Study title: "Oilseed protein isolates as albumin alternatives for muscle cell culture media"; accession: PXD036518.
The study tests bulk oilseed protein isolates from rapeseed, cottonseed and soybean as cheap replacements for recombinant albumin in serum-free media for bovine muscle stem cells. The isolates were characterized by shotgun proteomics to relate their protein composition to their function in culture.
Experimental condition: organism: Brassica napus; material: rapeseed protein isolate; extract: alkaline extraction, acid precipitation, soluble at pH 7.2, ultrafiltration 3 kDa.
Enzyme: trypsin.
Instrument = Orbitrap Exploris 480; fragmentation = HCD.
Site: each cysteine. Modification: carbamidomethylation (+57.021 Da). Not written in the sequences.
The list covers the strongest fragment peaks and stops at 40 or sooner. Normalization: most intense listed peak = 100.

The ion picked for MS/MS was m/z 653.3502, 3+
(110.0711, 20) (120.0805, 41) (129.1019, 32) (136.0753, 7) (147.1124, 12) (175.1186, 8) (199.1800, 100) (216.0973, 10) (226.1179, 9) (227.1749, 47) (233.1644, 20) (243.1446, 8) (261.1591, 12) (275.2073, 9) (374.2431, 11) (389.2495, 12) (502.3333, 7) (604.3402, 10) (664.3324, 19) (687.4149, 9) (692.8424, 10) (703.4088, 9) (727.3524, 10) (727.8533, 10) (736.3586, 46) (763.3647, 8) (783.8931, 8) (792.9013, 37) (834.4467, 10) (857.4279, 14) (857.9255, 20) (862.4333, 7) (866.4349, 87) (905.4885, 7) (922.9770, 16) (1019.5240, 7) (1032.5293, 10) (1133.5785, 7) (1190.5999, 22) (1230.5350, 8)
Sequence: LLFLSGHGTSEENALNKK, near certain
Modified residues: none; Formula: C86H140N24O28; Monoisotopic mass: 1957.0269 Da; Error: +1.0 ppm; Bonds covered: 14 of 17; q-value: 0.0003; Source protein: BnaCnng57830D protein (BnaCnng57830D, C3S7G8); Protein's organism: Brassica napus; Residues whose order the peaks leave open: S10-E12, N13-A14
Annotation:
  147.1124 y1+
  275.2073 y2+
  389.2495 y3+
  502.3333 y4+
  687.4149 y6+
  1032.5293 y9+
  1133.5785 y10+
  1190.5999 y11+
  664.3324 y12++
  692.8424 y13++
  736.3586 y14++
  792.9013 y15++
  866.4349 y16++
  922.9770 y17++
  227.1749 b2+
  374.2431 b3+
  129.1019 y1-H2O+
  727.3524 y14-H2O++
  783.8931 y15-H2O++
  857.4279 y16-H2O++
  857.9255 y16-NH3++
  199.1800 a2+
  233.1644 int(LF-CO)
  243.1446 int(NK)
  261.1591 int(LF)
  110.0711 immonium H
  120.0805 immonium F
  727.8533 y14-H2O++ iso1
Probably co-isolated: TNANAMVSTLAGR/2 at m/z 653.33, with y1+ 175.1186, b2+ 216.0973, y6+ 604.3402, y7+ 703.4088, y8+ 834.4467, y9+ 905.4885, y10+ 1019.5240